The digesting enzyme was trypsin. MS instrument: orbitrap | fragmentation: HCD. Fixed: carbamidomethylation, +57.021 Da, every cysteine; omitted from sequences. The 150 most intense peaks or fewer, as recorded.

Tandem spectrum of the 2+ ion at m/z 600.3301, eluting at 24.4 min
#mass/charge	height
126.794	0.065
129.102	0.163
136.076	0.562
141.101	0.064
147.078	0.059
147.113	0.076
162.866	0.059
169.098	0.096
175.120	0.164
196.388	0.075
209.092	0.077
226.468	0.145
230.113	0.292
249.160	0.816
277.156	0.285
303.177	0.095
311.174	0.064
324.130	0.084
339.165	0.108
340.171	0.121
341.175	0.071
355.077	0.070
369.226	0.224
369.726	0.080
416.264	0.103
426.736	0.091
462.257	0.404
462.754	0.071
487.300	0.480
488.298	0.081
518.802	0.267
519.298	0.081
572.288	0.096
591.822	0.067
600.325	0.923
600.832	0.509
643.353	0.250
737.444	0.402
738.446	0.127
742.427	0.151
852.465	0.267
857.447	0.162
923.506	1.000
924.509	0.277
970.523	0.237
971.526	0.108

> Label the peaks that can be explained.
175.120 y1 +R, 303.177 y2 +Q, 416.264 y3 +I, 487.300 y4 +A, 737.444 y6 +HI, 369.226 y6^2, 852.465 y7 +D, 426.736 y7^2, 923.506 y8 +A, 462.257 y8^2, 518.802 y9^2 +I, 277.156 b2 +YI, 249.160 a2, 591.822 precursor-17^2, 324.130 internal ADH, 136.076 Imm-Y, 369.726 y6^2 13C, 462.754 y8^2 13C, 519.298 y9^2 13C, 738.446 y6 13C, 924.509 y8 13C

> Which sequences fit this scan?
YIADHIAIQR
Assignment confidence: very strong
Runners-up: n/a